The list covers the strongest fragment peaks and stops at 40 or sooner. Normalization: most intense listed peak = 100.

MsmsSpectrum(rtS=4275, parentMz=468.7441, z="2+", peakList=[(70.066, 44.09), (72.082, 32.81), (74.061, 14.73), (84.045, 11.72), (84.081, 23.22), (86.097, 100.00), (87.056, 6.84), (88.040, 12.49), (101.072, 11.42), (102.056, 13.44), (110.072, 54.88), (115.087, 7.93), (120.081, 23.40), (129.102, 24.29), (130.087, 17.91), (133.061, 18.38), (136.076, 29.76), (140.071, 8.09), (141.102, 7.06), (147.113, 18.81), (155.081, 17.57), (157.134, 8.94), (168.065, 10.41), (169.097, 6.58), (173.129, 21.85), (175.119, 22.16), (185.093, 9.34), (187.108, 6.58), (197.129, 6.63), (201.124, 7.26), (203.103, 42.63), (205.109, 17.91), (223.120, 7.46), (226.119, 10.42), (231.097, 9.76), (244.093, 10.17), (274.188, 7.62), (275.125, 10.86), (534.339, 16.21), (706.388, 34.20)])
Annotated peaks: y1 +R = 175.12 | y2 +V = 274.19 | y4 +FL = 534.34 | y6 +GD = 706.39 | b2 +TE = 231.10 | a1 = 74.06 | a2 = 203.10 | immonium V = 72.08 | immonium E-H2O = 84.05 | immonium L/I = 86.10 | immonium D = 88.04 | immonium E = 102.06 | immonium F = 120.08
ID: TEGDFLVR
Conf.: probable, 95%
Alternative assignments: none
Molecular formula: C41H65N11O14 | Theoretical neutral mass: 935.4712 Da | Bonds covered: 4 of 7 | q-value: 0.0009 | Source protein: SHC-transforming protein homolog 1 (shc-1, Q9TYT3) | Residues: 227-234 | Species: Caenorhabditis elegans

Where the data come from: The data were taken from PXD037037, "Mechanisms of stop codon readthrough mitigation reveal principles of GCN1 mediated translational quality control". The study covers Caenorhabditis elegans and Homo sapiens. The peptides come from proteins digested with trypsin. Acquisition: HCD on Q Exactive HF.